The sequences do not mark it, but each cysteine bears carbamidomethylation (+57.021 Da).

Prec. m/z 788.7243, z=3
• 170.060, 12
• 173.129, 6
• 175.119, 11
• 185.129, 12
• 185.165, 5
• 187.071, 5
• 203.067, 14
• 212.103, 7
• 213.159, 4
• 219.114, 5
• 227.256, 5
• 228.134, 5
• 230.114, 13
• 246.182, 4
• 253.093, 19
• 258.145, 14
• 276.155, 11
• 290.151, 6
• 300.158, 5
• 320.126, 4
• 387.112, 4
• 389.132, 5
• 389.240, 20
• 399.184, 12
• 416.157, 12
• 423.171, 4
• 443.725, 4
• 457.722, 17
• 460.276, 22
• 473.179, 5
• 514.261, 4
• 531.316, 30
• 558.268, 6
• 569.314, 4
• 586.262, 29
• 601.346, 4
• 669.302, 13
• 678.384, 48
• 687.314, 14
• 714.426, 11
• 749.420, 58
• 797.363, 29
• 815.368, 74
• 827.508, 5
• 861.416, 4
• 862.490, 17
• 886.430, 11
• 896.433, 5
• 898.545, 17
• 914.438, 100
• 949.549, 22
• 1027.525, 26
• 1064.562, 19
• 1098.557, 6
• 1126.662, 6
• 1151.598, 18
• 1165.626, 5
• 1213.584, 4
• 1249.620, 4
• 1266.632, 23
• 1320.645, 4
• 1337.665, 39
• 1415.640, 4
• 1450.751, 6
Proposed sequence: DHYGITQVIADSDSLAFAALEK
Probability: 0.90
Chemical formula: C105H162N26O36; Error: -5.7 ppm; Taxon: Paracoccus denitrificans; Neutral mass: 2363.151 Da; Order not shown by the fragments: D1-H2, S14-L15, E21-K22
Peak identities: internal IA 185.129 | internal VI-CO 185.165 | internal AD 187.071 | internal DS 203.067 | internal TQ-H2O 212.103 | internal VI 213.159 | internal AF 219.114 | internal QV 228.134 | internal TQ 230.114 | b(2) 253.093 | y(2)-H2O 258.145 | y(2) 276.155 | internal AFA 290.151 | internal IAD 300.158 | internal ADSD 389.132 | y(3) 389.240 | b(7)-H2O++ 399.184 | b(3) 416.157 | b(8)++ 457.722 | y(4) 460.276 | b(4) 473.179 | b(9)++ 514.261 | y(5) 531.316 | a(5) 558.268 | b(5) 586.262 | b(6)-H2O 669.302 | y(6) 678.384 | b(6) 687.314 | y(7) 749.420 | b(7)-H2O 797.363 | b(7) 815.368 | b(8)-H2O 896.433 | b(8) 914.438 | b(9) 1027.525 | y(10) 1064.562 | b(10) 1098.557 | y(11) 1151.598 | b(11) 1213.584 | y(12) 1266.632 | y(13)-NH3 1320.645 | y(13) 1337.665 | b(13) 1415.640 | y(14) 1450.751

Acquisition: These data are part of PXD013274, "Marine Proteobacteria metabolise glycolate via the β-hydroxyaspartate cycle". The sample was prepared from Paracoccus denitrificans PD1222. Protein cleavage by trypsin. Instrument: Q Exactive.